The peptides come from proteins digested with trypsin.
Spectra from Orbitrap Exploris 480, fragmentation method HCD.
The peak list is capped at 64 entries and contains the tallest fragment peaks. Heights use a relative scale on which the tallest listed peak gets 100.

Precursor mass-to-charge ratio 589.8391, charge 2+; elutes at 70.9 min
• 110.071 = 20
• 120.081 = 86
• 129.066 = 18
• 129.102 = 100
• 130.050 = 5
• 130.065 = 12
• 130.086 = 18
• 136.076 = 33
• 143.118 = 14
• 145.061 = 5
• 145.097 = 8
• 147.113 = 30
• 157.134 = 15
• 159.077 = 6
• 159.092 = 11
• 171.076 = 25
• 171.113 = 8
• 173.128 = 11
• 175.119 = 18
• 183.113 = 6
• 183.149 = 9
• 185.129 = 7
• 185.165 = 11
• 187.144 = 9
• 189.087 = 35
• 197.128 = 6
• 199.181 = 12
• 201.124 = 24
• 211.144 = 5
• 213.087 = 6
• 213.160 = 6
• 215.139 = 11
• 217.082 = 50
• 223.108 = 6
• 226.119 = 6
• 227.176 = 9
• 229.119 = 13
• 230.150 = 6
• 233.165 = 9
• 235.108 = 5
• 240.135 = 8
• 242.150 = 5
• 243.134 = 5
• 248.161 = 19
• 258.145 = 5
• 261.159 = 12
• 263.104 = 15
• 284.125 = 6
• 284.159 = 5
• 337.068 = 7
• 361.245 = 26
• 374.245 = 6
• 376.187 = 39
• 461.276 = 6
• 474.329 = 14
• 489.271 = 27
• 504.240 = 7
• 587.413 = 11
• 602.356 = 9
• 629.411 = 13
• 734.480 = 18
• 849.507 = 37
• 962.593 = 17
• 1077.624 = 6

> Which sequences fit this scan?
TDIDFLILTK
Reliability: 0.99

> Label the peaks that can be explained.
120.081: imm(F); 129.102: y1-H2O; 130.086: y1-NH3; 147.113: y1; 189.087: a2; 217.082: b2; 230.150: y2-H2O; 248.161: y2; 361.245: y3; 374.245: internal-FLI; 376.187: internal-IDF; 474.329: y4; 489.271: internal-IDFL; 587.413: y5; 734.480: y6; 849.507: y7; 962.593: y8; 1077.624: y9

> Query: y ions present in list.
y1, y2, y3, y4, y5, y6, y7, y8 and y9.

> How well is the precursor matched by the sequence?
The theoretical value, m/z 589.8370, yields a relative error of +3.6 ppm.

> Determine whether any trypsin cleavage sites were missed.
Missed sites: 0.

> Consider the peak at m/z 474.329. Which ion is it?
m/z 474.329 corresponds to y4, i.e. the last 4 residues (ILTK), charge 1+.